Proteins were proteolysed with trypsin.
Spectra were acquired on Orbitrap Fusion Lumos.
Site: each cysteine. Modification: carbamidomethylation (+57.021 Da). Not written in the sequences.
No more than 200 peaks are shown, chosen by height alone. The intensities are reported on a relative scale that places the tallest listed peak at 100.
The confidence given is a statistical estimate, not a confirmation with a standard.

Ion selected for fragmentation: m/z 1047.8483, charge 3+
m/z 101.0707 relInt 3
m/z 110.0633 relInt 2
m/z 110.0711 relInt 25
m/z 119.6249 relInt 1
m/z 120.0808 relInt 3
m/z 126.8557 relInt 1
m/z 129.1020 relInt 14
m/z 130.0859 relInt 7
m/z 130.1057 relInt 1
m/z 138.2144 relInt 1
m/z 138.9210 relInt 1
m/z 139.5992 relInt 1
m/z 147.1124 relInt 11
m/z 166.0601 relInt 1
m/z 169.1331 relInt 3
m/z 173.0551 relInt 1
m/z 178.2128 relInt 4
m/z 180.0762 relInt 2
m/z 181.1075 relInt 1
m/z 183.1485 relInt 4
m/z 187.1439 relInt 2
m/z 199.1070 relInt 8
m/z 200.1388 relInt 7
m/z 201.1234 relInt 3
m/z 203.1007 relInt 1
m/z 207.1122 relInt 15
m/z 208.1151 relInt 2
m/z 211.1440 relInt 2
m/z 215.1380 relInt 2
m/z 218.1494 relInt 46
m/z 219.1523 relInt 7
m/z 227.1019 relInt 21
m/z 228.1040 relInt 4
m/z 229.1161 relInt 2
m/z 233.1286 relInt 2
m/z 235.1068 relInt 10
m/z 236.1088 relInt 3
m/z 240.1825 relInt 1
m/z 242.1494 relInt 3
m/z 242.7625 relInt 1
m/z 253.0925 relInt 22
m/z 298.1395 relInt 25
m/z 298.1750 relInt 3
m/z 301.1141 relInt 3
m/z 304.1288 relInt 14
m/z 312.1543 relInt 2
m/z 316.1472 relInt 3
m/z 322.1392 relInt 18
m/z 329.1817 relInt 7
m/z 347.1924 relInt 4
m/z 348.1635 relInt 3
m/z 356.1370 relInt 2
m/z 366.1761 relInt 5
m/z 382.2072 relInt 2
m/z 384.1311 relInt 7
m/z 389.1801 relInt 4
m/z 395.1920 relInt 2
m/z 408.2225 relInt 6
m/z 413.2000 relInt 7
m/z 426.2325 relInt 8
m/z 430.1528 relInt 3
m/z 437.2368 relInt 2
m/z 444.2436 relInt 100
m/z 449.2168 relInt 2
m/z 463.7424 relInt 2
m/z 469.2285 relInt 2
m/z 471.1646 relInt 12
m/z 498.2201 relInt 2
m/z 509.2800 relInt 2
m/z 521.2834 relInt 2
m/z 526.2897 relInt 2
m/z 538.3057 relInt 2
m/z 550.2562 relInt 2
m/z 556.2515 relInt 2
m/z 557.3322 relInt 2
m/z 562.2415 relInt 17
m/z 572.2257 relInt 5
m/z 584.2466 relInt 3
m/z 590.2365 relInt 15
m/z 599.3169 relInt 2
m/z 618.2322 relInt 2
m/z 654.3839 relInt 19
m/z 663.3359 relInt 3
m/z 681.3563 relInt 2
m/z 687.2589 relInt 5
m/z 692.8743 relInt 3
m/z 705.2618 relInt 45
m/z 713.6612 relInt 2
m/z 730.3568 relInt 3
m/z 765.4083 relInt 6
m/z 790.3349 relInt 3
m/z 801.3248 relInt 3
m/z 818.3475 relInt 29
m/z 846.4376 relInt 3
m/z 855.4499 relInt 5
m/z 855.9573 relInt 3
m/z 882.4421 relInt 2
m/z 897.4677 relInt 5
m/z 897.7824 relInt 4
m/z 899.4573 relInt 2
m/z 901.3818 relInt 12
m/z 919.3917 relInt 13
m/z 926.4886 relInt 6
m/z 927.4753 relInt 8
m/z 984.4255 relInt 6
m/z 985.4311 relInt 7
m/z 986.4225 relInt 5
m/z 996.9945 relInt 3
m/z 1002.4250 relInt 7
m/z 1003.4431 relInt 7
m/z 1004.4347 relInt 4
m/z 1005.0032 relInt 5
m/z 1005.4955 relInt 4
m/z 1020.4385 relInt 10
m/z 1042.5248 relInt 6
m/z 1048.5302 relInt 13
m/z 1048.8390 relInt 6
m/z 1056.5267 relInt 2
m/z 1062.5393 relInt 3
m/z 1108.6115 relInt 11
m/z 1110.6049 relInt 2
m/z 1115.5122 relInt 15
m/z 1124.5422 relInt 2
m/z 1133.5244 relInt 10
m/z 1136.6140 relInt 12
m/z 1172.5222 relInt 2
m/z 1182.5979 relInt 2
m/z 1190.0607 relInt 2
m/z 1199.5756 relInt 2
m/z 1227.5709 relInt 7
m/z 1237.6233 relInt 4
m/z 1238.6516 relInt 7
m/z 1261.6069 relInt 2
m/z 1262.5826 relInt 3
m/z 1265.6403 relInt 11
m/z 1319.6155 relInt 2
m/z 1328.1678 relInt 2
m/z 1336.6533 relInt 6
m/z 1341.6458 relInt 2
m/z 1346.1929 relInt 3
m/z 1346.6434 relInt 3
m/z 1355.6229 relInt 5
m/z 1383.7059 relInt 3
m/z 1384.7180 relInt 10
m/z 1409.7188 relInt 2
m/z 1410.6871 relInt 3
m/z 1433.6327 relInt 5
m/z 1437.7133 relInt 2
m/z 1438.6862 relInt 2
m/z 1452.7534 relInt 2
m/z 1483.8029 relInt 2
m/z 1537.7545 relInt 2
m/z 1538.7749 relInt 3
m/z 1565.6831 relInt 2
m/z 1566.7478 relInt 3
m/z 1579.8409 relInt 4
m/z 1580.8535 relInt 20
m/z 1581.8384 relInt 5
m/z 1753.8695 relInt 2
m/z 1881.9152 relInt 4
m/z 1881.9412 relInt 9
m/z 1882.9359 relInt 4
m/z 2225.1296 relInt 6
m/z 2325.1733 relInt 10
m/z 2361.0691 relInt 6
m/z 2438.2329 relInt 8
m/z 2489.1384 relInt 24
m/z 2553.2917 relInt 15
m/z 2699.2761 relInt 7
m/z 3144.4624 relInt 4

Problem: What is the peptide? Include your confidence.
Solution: SFSMHDLTTIQGDEPVGQRPYQPLPEAK (prob. 0.99)

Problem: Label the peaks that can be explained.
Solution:
147.1124	y1
218.1494	y2
347.1924	y3
444.2436	y4
557.3322	y5
654.3839	y6
1579.8409	y14
1005.0032	y18++
1410.6871	y25++
235.1068	b2
322.1392	b3
590.2365	b5
705.2618	b6
818.3475	b7
919.3917	b8
1020.4385	b9
1133.5244	b10
1433.6327	b13
129.1020	y1-H2O
130.0859	y1-NH3
200.1388	y2-H2O
201.1234	y2-NH3
329.1817	y3-H2O
426.2325	y4-H2O
765.4083	y7-NH3
846.4376	y15-NH3++
1336.6533	y24-NH3++
304.1288	b3-H2O
572.2257	b5-H2O
687.2589	b6-H2O
901.3818	b8-H2O
1002.4250	b9-H2O
1115.5122	b10-H2O
207.1122	a2
562.2415	a5
173.0551	int. GD
183.1485	int. PL-CO
187.1439	int. LT-CO
199.1070	int. EP-CO
203.1007	int. TT
211.1440	int. PL
215.1380	int. LT
227.1019	int. EP
229.1161	int. DL
242.1494	int. IQ
253.0925	int. HD
298.1395	int. PEA
301.1141	int. QGD
356.1370	int. SMH
366.1761	int. HDL
382.2072	int. PVGQ
384.1311	int. MHD
389.1801	int. PYQ
430.1528	int. QGDE
437.2368	int. PLPE
471.1646	int. SMHD
538.3057	int. PVGQR
599.3169	int. PYQPL
101.0707	Imm-Q
110.0711	Imm-H
120.0808	Imm-F
130.1057	y1-H2O isotope
208.1151	a2 isotope
219.1523	y2 isotope
228.1040	int. EP isotope
236.1088	b2 isotope

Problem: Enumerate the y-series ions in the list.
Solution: y1, y2, y3, y4, y5, y6, y14, y18 and y25.

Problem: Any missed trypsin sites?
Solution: None present.